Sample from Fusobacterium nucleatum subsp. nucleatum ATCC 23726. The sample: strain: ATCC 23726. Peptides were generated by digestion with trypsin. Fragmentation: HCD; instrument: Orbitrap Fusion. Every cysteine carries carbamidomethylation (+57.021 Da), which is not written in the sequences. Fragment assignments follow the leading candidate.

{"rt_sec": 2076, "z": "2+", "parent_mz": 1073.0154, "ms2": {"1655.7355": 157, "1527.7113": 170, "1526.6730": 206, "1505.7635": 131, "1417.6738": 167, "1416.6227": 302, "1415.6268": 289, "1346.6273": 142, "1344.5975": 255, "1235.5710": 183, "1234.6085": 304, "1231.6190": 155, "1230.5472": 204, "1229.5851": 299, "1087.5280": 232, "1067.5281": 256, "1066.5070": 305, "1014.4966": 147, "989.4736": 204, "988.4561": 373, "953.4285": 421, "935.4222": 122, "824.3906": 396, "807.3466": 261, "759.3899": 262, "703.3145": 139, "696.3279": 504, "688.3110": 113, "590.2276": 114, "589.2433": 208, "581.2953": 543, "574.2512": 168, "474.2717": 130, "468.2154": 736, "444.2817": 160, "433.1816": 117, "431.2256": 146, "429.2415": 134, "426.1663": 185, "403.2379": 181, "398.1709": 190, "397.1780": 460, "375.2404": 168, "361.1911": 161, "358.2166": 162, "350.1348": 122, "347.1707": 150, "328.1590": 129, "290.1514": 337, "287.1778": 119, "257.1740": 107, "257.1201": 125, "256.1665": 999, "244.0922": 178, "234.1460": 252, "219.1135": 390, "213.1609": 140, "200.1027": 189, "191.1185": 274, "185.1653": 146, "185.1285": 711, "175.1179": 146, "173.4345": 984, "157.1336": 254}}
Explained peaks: y2 (234.15); y3 (397.18); y4 (468.22); y5 (581.30); y6 (696.33); y7 (824.39); y8 (953.43); y9 (1066.51); y10 (1229.59); y11 (1344.60); y12 (1415.63); b2 (185.13); b3 (256.17); b4 (403.24); b5 (474.27); y7-NH3 (807.35); y8-H2O (935.42); y13-NH3 (1526.67); a2 (157.13); a4 (375.24); int AF-CO (191.12); int AQ (200.10); int AF (219.11); int QD (244.09); int AFA (290.15); int FAQ (347.17); int ADY (350.13); y12 isotope (1416.62)
Shortlist:
#1 ALAFAQQADYLEQDLAM(+31.99)SK 90%
Theoretical neutral mass: 2144.0096 Da
Precursor mass error: +3.1 ppm
Bonds covered: 15 of 18
Taxon: Fusobacterium nucleatum
Precursor neutral mass: 2144.016 Da
Residues the ladder does not order: A1-L2, S18-K19